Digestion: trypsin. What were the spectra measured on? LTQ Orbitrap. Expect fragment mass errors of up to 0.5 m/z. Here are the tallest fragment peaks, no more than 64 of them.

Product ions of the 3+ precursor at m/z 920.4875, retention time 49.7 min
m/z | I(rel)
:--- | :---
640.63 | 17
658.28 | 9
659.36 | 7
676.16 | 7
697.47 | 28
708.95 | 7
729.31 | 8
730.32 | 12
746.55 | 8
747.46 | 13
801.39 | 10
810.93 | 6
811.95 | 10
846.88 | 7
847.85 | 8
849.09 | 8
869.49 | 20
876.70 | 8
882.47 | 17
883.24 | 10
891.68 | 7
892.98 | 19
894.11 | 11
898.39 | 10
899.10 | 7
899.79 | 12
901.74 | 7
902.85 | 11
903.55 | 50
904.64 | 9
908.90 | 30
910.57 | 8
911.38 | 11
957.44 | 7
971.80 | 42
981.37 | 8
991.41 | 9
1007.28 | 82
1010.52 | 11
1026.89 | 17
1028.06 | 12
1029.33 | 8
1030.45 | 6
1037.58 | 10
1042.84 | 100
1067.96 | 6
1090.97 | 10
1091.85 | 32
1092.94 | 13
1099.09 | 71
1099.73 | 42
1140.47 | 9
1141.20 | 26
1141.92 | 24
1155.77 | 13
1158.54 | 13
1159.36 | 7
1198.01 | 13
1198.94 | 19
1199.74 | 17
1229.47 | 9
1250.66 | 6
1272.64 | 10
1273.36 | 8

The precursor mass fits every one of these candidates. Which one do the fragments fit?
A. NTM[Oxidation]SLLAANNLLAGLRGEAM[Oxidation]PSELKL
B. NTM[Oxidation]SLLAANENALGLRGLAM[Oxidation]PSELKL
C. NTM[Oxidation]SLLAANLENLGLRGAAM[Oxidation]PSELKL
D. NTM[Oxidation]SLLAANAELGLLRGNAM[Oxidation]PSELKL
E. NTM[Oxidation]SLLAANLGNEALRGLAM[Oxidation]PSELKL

Best fit: A

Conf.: 99%
Annotation:
* 658.28 = b6-H2O
* 676.16 = b6
* 708.95 = y13 2+
* 729.31 = b7-H2O
* 730.32 = b7-NH3
* 747.46 = b7
* 801.39 = b8-NH3 or y15 2+
* 971.80 = y18 2+
* 1007.28 = y19 2+
* 1037.58 = b20 2+
* 1042.84 = y20 2+
* 1099.09 = y21 2+
* 1155.77 = y22 2+
* 1250.66 = b24 2+
* 1272.64 = b12 or y24 2+